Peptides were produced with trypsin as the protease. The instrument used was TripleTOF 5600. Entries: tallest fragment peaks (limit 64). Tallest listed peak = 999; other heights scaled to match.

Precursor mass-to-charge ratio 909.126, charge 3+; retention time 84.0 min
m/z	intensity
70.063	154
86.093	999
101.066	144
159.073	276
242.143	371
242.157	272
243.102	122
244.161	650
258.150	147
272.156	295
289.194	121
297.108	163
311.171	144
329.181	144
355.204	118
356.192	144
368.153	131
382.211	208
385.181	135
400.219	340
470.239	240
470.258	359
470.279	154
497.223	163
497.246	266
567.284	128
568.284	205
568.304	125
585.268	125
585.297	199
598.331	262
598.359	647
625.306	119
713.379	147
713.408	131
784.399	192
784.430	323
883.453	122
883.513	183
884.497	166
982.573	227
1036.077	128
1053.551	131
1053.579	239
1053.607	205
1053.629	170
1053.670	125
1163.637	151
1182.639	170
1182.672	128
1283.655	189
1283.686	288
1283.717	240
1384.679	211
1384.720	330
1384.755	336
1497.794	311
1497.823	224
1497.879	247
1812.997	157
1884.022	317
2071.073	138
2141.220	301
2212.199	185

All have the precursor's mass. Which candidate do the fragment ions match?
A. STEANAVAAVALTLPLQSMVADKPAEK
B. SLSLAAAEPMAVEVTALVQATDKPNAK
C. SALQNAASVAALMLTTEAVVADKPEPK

SALQNAASVAALMLTTEAVVADKPEPK (C). A count of matched b and y ions gives 0 for A, 0 for B and 21 for C.

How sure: 0.99
Assignments:
70.06: imm. P
159.07: b2
244.16: y2
258.15: internal ASV
272.16: b3
329.18: internal AASV
355.20: y3-H2O
356.19: y3-NH3
382.21: b4-H2O
385.18: internal QNAA
400.22: b4
470.26: y4
497.25: b5-NH3
567.28: b6-H2O
568.28: b6-NH3
585.30: b6
598.36: y5
713.38: y6
784.43: y7
883.51: y8
982.57: y9
1053.61: y10
1163.64: y23++
1182.64: y11
1283.69: y12
1384.72: y13
1497.82: y14
1813.00: y17
1884.02: y18
2141.22: y21
2212.20: y22